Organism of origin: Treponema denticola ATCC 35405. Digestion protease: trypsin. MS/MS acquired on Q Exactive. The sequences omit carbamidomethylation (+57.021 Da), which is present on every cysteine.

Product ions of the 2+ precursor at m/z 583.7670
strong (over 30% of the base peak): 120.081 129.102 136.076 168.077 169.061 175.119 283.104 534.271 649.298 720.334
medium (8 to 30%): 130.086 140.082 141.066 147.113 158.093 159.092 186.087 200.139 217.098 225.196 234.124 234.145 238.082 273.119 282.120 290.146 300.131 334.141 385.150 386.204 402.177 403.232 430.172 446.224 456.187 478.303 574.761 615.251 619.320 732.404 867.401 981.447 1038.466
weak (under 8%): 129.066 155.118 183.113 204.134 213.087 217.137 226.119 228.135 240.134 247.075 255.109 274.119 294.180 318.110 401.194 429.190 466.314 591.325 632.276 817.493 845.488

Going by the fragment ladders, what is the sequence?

The precursor is at m/z 583.7670, its charge is 2+, and its neutral mass is 1165.519 Da.

y series, read from the C-terminus, starting from water plus a proton (19.018):
y1 175.119: +156.101 = R
y2 290.146: +115.027 = D
y3 403.232: +113.086 = L/I
y4 534.271: +131.039 = M
y5 649.298: +115.027 = D
y6 720.334: +71.036 = A
y7 867.401: +147.067 = F
y8 981.447: +114.046 = N
y9 1038.466: +57.019 = G
Between the last y ion and the whole peptide (MH+): 128.06 = Q

Stepping through the b ions from the N-terminus, beginning from a proton (1.007):
b2 186.087: +185.080 = perhaps A + N, or G + Q (order unknown)
b3 300.131: +114.044 = N

The spectrum is assigned to QGNFADMLDR, calculated mass 1165.519 Da. Caveat: nothing in these steps tells L from I.

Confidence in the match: 99%
Interpreted peaks: 120.081 (imm F), 158.093 (a2), 168.077 (b2-H2O), 169.061 (b2-NH3), 175.119 (y1), 186.087 (b2), 247.075 (internal DM), 273.119 (y2-NH3), 282.120 (b3-H2O), 283.104 (b3-NH3), 290.146 (y2), 300.131 (b3), 318.110 (internal ADM), 334.141 (internal FAD), 386.204 (y3-NH3), 403.232 (y3), 429.190 (b4-H2O), 430.172 (b4-NH3), 534.271 (y4), 574.761 (parent-H2O 2+), 615.251 (b6-H2O), 632.276 (y5-NH3), 649.298 (y5), 720.334 (y6), 867.401 (y7), 981.447 (y8), 1038.466 (y9)